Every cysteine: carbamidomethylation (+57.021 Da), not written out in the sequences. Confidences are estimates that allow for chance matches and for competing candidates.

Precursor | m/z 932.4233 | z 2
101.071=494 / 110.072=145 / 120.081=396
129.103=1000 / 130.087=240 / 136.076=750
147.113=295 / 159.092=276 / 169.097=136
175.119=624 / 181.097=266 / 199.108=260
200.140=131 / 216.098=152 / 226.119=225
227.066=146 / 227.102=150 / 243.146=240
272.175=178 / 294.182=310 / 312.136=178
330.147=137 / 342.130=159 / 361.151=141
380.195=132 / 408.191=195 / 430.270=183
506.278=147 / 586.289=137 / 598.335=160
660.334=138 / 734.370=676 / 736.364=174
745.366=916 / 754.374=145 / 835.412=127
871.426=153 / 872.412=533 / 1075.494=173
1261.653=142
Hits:
1) KNT(ph)EAQQIAVDEYFK, probability 90%
Modifications: phosphorylation on T3
Formula: C79H123N20O30P
Calculated monoisotopic mass: 1862.8452 Da
Precursor mass error: -7.0 ppm
Explained intensity: 38%
Bond coverage: 5 of 14
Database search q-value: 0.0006
Taxon: Neurospora crassa
Measured neutral mass: 1862.832 Da
Order taken from the database: K1-N2, T3-I8, A9-D11, E12-Y13
What each peak is: 147.11 = y1, 294.18 = y2, 586.29 = y4, 871.43 = y7, 243.15 = b2, 129.10 = y1-H2O, 130.09 = y1-NH3, 226.12 = b2-NH3, 101.07 = Q immonium, 120.08 = F immonium, 136.08 = Y immonium

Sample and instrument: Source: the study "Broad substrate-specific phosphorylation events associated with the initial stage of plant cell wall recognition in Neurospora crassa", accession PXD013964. The sample was prepared from Neurospora crassa. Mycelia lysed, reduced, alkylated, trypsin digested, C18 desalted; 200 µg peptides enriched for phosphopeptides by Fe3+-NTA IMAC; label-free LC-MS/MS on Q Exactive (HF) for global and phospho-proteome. Sample conditions: strain: FGSC 2489; genotype: wild type; medium: Vogel's salts, pre-grown on 2% sucrose; treatment: cellobiose; dose: 0.5%; time: 2 minute; extract: IMAC phosphopeptide enrichment. Proteins were proteolysed with trypsin.